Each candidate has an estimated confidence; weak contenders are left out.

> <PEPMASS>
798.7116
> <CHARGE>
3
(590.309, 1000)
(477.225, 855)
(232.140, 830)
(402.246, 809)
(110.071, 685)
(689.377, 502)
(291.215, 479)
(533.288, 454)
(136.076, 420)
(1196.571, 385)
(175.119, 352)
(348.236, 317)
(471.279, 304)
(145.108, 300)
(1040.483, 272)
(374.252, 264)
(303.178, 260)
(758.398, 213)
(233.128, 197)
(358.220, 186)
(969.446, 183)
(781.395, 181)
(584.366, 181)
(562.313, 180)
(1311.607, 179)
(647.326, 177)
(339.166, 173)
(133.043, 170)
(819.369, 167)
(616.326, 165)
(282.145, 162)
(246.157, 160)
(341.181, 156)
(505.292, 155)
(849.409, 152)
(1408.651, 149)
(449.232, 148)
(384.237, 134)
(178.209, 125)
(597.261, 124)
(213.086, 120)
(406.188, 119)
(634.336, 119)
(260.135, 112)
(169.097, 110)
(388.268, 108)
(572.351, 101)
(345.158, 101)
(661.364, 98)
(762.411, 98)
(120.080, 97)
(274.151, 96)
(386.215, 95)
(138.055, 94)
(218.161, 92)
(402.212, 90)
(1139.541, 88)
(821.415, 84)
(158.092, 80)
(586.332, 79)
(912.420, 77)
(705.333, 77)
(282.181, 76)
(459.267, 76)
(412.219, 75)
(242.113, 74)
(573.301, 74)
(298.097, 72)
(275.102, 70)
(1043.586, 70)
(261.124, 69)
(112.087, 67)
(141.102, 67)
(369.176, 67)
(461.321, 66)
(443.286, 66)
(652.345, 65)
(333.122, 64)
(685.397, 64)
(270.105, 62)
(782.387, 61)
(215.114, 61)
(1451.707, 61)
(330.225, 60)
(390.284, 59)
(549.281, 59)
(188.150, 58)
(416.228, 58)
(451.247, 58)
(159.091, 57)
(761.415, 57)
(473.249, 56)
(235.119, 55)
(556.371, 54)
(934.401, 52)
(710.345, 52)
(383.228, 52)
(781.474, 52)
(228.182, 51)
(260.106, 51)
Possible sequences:
1. [iTRAQ4plex]-TC[Carbamidomethyl]AIVC[Carbamidomethyl]HPN[Deamidated]GVAGMALSYDGR, probability 99%
Bond coverage: 17 of 20
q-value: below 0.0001
Species: Mus musculus
Observed mass: 2393.113 Da
Order taken from the database: M14-A15, S17-D19
Matched peaks:
110.071  H immonium
112.087  R-NH3 immonium
133.043  C(cam) immonium
136.076  Y immonium
145.108  whole tag
158.092  y1-NH3
175.119  y1
213.086  int(PN[Deamidated])
215.114  y2-NH3
218.161  a1
232.140  y2
235.119  int(HP)
246.157  b1
260.106  int(VC[Carbamidomethyl])
298.097  int(C[Carbamidomethyl]H)
345.158  int(C[Carbamidomethyl]AI)
369.176  int(PN[Deamidated]GV)
406.188  b2
449.232  a3
477.225  b3
562.313  a4
590.309  b4
597.261  y5
689.377  b5
710.345  y6
821.415  a6
849.409  b6
912.420  y8
969.446  y9
1040.483  y10
1139.541  y11
1196.571  y12
1311.607  y13
1408.651  y14

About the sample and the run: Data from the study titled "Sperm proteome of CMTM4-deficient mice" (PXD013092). The analysed material came from Mus musculus. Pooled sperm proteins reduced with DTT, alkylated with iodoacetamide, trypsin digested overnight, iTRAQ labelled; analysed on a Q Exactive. Conditions of this sample: material: sperm; itraq mix: Cmtm4 knockout and wild type. Enzyme used for proteolysis: trypsin. The spectra were recorded on Q Exactive.